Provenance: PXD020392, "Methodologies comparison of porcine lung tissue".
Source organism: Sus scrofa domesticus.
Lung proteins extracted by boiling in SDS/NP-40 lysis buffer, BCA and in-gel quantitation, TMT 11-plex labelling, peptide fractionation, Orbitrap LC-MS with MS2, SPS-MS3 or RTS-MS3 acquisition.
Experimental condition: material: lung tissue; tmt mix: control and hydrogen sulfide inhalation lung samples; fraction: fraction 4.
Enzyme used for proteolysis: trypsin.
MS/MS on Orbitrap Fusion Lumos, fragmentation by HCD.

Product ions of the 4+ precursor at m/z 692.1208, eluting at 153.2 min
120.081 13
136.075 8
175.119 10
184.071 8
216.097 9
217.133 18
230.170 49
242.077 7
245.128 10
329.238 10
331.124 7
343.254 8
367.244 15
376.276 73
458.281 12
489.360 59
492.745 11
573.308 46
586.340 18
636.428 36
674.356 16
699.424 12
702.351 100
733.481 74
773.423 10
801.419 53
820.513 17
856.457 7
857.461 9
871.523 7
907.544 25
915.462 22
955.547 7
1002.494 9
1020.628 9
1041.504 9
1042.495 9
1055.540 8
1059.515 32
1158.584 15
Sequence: (+229.16)-VEDEVNSGVSQDGSLLSSPFLK(+229.16)
Confidence: confident, 99%
Alternative assignments: nothing close
Elemental formula: C115[13C]8H199N27[15N]2O42; Calculated monoisotopic mass: 2764.4536 Da; Error: +0.2 ppm; Bonds covered: 16 of 21
Annotated peaks: {"b_4": 702.351, "y_4": 733.481, "y_1": 376.276, "y_2": 489.360, "b_5": 801.419, "whole tag": 230.170, "b_3": 573.308, "y_3": 636.428, "b_8": 1059.515, "y_6": 907.544, "b_6": 915.462, "int. PF-CO": 217.133, "y_5": 820.513, "a_4": 674.356, "y_4(2+)": 367.244, "b_9": 1158.584, "immonium F": 120.081, "b_2": 458.281, "a_5": 773.423, "int. PF": 245.128, "b_1": 329.238, "int. SQ": 216.097, "b_8-NH3": 1042.495, "b_8-H2O": 1041.504, "b_7": 1002.494, "y_7": 1020.628, "int. SQD": 331.124}